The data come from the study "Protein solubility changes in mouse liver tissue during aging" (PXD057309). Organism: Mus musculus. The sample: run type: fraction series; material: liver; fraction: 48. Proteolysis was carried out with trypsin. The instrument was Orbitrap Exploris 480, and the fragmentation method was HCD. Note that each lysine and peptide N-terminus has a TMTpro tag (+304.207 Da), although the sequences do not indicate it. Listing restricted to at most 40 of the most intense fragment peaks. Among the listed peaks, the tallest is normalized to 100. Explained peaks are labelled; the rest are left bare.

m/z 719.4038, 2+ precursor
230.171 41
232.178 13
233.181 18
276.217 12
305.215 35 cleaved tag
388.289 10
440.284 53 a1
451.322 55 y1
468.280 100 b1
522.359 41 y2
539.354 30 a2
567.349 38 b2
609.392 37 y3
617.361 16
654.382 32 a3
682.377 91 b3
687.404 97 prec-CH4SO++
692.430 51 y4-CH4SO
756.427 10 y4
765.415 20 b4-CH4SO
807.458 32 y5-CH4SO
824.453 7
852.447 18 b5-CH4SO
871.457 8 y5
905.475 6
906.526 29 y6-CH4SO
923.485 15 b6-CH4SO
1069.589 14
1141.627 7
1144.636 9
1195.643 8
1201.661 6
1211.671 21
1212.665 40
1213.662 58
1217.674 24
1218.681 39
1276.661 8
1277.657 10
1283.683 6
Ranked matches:
1. YVDM(ox)SAK (99%)
Chemical formula: C51[13C]14H106N10[15N]4O19S
Monoisotopic mass: 1436.7830 Da
Backbone bonds with an ion: 6 of 6
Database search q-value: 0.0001
Measured neutral mass: 1436.793 Da
Order not shown by the fragments: none